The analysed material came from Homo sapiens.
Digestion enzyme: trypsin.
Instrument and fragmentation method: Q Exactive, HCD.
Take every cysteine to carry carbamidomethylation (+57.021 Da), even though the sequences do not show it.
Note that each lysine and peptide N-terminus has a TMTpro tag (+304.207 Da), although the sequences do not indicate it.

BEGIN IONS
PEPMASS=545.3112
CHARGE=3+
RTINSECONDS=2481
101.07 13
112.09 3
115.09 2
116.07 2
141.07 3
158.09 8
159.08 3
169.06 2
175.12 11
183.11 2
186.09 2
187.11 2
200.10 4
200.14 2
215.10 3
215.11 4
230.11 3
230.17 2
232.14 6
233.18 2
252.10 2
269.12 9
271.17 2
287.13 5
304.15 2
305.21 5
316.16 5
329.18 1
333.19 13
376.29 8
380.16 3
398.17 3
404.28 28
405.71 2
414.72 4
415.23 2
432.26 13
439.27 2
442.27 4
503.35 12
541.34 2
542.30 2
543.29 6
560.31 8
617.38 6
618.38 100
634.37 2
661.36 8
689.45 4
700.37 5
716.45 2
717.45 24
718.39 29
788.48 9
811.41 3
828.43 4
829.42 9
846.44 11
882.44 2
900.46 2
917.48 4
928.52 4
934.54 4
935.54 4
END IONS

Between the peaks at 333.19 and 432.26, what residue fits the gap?
Here the gap is 99.07, a match for valine (V) with its residue mass of 99.07.

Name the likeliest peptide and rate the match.
VVDVAQGTQVTGR [secure, 99%]

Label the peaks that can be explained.
101.07 -> imm Q, 112.09 -> imm R-NH3, 141.07 -> internal-GT-H2O, 158.09 -> y1-NH3, 159.08 -> internal-GT, 175.12 -> y1, 186.09 -> internal-QG, 187.11 -> internal-VD-CO, 200.10 -> internal-AQ, 215.10 -> internal-VD, 215.11 -> y2-NH3, 230.11 -> internal-TQ, 232.14 -> y2, 269.12 -> internal-QGT-H2O, 287.13 -> internal-QGT, 305.21 -> tag ion, 316.16 -> y3-NH3, 329.18 -> internal-TQV, 333.19 -> y3, 376.29 -> a1, 404.28 -> b1, 414.72 -> y8-H2O++, 415.23 -> y4-NH3, 432.26 -> y4, 503.35 -> b2, 542.30 -> y5-H2O, 543.29 -> y5-NH3, 560.31 -> y5, 618.38 -> b3, 661.36 -> y6, 689.45 -> a4, 700.37 -> y7-H2O, 717.45 -> b4, 718.39 -> y7, 788.48 -> b5, 828.43 -> y8-H2O, 829.42 -> y8-NH3, 846.44 -> y8, 900.46 -> y9-NH3, 917.48 -> y9

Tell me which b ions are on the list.
b1, b2, b3, b4 and b5.

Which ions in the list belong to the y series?
y1, y2, y3, y4, y5, y6, y7, y8 and y9.

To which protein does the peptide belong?
Proliferation-associated protein 2G4 (PA2G4, Q9UQ80), residues 126 to 138.